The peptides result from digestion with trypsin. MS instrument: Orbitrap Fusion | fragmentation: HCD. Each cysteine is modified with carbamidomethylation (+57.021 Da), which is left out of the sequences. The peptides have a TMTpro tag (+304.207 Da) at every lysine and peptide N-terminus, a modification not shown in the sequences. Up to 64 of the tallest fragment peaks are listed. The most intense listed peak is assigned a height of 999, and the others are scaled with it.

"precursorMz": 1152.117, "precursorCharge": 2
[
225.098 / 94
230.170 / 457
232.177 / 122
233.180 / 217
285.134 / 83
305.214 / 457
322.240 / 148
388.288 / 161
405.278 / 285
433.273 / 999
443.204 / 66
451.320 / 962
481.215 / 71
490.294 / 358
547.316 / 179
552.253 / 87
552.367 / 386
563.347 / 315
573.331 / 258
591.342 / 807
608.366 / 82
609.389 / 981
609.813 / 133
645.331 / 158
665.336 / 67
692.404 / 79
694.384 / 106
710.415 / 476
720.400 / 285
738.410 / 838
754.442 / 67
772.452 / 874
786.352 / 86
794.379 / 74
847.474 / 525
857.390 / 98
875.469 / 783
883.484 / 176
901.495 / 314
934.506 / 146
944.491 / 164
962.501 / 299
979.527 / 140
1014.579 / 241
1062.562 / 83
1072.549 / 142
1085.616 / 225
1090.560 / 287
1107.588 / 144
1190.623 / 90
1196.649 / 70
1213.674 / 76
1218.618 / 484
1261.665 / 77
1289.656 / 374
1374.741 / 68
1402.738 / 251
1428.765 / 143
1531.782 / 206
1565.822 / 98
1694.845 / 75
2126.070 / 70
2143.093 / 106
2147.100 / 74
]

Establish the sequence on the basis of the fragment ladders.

Precursor record: m/z 1152.117 | charge 2+ | neutral mass 2302.219 Da.

y series, reading in from the C-terminus, initial value water plus a proton (19.018):
y1 451.320: +432.302 = K(+304.21)
y2 552.367: +101.047 = T
y3 609.389: +57.022 = G
y4 772.452: +163.063 = Y
y5 901.495: +129.043 = E
y6 1014.579: +113.084 = L/I
y7 1085.616: +71.037 = A
y8 1213.674: +128.058 = Q
y10 1428.765: +215.091 = a gap that fits N + T, or Q + S (order open)
y11 1565.822: +137.057 = H
Taking the last y ion from MH+ leaves 737.40 = a gap that this step does not resolve

Stepping through the b ions from the N-terminus, beginning from a proton (1.007):
b1 433.273: +432.266 = Q with the terminal +304.21
b2 490.294: +57.021 = G
b3 591.342: +101.048 = T
b4 738.410: +147.068 = F
b5 875.469: +137.059 = H
b6 962.501: +87.032 = S
b7 1090.560: +128.059 = Q
b8 1218.618: +128.058 = Q
b9 1289.656: +71.038 = A
b10 1402.738: +113.082 = L/I
b11 1531.782: +129.044 = E
b12 1694.845: +163.063 = Y
From the last b ion to the whole peptide (MH+ - H2O): 590.37 = a gap that this step does not resolve

Calculated mass 2302.220 Da; matched peptide QGTFHSQQALEYGTK. These steps cannot tell L from I.

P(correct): 99%
Peak labels:
451.320: y1
552.367: y2
609.389: y3
772.452: y4
901.495: y5
1014.579: y6
1085.616: y7
1213.674: y8
1428.765: y10
1565.822: y11
433.273: b1
490.294: b2
591.342: b3
738.410: b4
875.469: b5
962.501: b6
1090.560: b7
1218.618: b8
609.813: b8++
1289.656: b9
645.331: b9++
1402.738: b10
1531.782: b11
1694.845: b12
754.442: y4-H2O
883.484: y5-H2O
1196.649: y8-NH3
573.331: b3-H2O
720.400: b4-H2O
944.491: b6-H2O
1072.549: b7-H2O
405.278: a1
563.347: a3
710.415: a4
847.474: a5
934.506: a6
1062.562: a7
1190.623: a8
1261.665: a9
1374.741: a10
225.098: int(HS)
285.134: int(FH)
443.204: int(GTFH)
481.215: int(HSQQ)
305.214: tag ion